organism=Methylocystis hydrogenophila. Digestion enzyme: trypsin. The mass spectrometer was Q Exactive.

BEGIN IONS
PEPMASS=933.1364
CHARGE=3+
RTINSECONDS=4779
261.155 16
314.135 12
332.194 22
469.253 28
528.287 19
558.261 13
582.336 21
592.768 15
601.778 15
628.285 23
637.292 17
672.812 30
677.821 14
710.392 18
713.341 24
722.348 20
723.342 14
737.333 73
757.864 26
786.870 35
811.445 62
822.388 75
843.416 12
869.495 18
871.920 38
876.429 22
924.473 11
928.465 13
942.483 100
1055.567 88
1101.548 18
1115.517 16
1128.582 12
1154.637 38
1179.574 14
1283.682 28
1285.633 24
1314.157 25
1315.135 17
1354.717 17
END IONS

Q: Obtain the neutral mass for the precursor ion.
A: 2796.387 Da, where the mass equals 3 times (m/z − 1.00728).

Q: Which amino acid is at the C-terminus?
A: Lysine, symbol K.

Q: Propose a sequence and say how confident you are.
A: GIPTDIHHEEGVSAAEVIMTQLHAGGK (near certain, 99%)

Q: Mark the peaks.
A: 942.483: y9, 1055.567: y10, 822.388: b16^2+, 811.445: y8, 1154.637: y11, 871.920: b17^2+, 1283.682: y12, 469.253: y5, 757.864: b15^2+, 1314.157: y25^2+, 713.341: b14-18^2+, 1285.633: b12, 332.194: y4, 582.336: y6, 722.348: b14^2+, 528.287: y10^2+, 710.392: y7, 1354.717: y13, 261.155: y3, 677.821: b13-18^2+, 928.465: b18^2+, 314.135: PTD internal, 924.473: y9-18

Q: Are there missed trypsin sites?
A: Zero.

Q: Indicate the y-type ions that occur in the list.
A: y3, y4, y5, y6, y7, y8, y9, y10, y11, y12, y13 and y25.

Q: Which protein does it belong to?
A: DNA gyrase subunit B (gyrB_2, A0A9W6GW22, Methylocystis echinoides), residues 87 to 113; number of other genes with the same peptide: 1.